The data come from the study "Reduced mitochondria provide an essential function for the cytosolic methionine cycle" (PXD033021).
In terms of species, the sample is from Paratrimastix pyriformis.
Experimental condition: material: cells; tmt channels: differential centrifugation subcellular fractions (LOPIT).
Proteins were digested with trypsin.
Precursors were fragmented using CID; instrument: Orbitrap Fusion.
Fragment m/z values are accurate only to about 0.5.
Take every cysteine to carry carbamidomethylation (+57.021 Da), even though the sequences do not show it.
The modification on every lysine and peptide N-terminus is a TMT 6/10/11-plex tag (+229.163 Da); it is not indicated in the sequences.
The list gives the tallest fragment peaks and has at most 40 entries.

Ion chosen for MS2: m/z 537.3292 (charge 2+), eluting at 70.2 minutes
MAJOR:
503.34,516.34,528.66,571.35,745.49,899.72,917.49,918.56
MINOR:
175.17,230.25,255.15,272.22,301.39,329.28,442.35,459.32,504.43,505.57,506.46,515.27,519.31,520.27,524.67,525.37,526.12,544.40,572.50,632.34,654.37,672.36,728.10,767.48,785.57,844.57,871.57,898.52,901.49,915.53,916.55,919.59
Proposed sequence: VIETLNR (confidence 50%) / VIETINR (confidence 50%)
The I/L forms fit the peaks equally well.
Peak annotations (first sequence):
175.17 → y(1)+
503.34 → y(4)+
632.34 → y(5)+
745.49 → y(6)+
329.28 → b(1)+
442.35 → b(2)+
571.35 → b(3)+
672.36 → b(4)+
785.57 → b(5)+
899.72 → b(6)+
272.22 → y(2)-NH3+
654.37 → b(4)-H2O+
767.48 → b(5)-H2O+
301.39 → a(1)+
871.57 → a(6)+
528.66 → parent-H2O++
504.43 → y(4)+ isotope
572.50 → b(3)+ isotope